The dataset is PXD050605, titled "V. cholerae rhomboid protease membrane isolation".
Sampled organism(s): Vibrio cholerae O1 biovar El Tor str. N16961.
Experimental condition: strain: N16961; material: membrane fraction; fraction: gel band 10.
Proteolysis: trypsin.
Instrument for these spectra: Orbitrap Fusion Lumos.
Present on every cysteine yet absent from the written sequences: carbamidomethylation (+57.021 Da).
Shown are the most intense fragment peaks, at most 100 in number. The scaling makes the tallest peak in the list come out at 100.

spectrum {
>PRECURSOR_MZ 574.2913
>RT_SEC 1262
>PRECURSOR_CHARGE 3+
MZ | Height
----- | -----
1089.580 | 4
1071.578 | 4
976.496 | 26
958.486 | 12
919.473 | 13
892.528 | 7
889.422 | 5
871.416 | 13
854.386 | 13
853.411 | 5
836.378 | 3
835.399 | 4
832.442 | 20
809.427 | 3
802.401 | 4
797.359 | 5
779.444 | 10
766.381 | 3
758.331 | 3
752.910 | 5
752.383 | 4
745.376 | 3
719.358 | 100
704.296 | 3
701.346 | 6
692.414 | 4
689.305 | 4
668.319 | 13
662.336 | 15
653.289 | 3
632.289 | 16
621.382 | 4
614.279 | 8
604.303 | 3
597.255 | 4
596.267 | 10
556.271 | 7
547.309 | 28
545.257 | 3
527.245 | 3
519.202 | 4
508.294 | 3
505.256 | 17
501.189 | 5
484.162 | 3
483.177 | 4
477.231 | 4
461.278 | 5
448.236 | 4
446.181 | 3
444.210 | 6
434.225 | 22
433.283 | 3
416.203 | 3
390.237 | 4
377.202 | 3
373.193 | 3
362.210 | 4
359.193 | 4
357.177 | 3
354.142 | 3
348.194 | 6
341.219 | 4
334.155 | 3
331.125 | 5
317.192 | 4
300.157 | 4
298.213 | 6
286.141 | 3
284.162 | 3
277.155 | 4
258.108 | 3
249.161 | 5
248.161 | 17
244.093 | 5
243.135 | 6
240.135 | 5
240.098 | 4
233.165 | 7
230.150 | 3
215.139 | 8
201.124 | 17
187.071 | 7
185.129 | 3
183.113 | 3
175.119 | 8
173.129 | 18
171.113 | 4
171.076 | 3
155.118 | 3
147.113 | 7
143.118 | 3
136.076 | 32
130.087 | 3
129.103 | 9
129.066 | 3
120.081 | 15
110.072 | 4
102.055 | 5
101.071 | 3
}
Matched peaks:
E immonium 102.055
y1-H2O+ 129.103
y1-NH3+ 130.087
int. LG-CO 143.118
y1+ 147.113
int. LG 171.113
a2+ 173.129
b2-H2O+ 183.113
int. GE 187.071
b2+ 201.124
int. EL-CO 215.139
y2-H2O+ 230.150
int. EL 243.135
int. GGE 244.093
y2+ 248.161
b3-H2O+ 284.162
int. LGD 286.141
int. GEL 300.157
int. SGGE 331.125
int. GGEL 357.177
y3-H2O+ 359.193
y3+ 377.202
y4+ 434.225
y5+ 547.309
b7-H2O+ 614.279
b7+ 632.289
y6+ 662.336
y7-H2O+ 701.346
y7+ 719.358
b8+ 745.376
b9+ 802.401
y8+ 832.442
b10-H2O+ 871.416
b10+ 889.422
y9+ 919.473
y10-H2O+ 958.486
y10+ 976.496
y11-H2O+ 1071.578
y11+ 1089.580
Interpretation: ISTSGGELGSLGDIGETK
Conf.: 0.99
Formula: C71H121N19O30 | Intensity explained: 57% | Bond coverage: 12 of 17 | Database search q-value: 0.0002 | From protein: Outer membrane protein W (ompW, P17266) | Protein positions: 86-103 | Organism: Vibrio cholerae | Neutral mass: 1719.852 Da | Order taken from the database: I1-S2, T3-E7